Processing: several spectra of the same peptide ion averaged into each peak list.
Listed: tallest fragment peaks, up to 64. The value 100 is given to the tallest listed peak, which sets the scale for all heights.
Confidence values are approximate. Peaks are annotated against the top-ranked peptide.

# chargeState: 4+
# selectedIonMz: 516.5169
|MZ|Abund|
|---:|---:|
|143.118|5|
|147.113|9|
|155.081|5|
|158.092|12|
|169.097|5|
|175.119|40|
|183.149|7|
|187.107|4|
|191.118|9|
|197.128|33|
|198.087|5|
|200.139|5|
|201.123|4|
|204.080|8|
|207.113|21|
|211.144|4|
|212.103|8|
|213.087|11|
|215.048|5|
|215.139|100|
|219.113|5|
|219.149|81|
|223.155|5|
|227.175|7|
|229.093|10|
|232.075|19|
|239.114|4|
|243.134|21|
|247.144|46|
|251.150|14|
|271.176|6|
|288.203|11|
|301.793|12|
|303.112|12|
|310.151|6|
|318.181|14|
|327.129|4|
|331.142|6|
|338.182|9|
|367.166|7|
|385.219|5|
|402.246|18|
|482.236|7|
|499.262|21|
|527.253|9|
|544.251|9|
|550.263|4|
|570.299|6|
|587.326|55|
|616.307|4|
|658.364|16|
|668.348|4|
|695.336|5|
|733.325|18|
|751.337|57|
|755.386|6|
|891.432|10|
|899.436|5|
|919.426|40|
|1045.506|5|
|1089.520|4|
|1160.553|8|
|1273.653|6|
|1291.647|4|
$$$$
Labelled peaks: 175.119 is y1 +R, 288.203 is y2 +L, 402.246 is y3 +N, 587.326 is y5 +AN, 658.364 is y6 +A, 1273.653 is y12, 247.144 is b2 +VF, 318.181 is b3 +A, 1291.647 is b12, 158.092 is y1-NH3, 271.176 is y2-NH3, 385.219 is y3-NH3, 499.262 is y4-NH3, 570.299 is y5-NH3, 755.386 is y7-NH3, 899.436 is y9-NH3, 219.149 is a2, 310.151 is int. ATH, 616.307 is int. PIFSGN
Peptide: VFAYATHPIFSGNAANNLR, probability 0.99
Modifications: none; Molecular formula: C94H139N27O26; Intensity explained: 39%; Backbone bonds with an ion: 9 of 18; Source protein: Ribose-phosphate pyrophosphokinase (prs, P0A717); Location: 244-262

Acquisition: The material is from Escherichia coli. Fragmentation mode: HCD.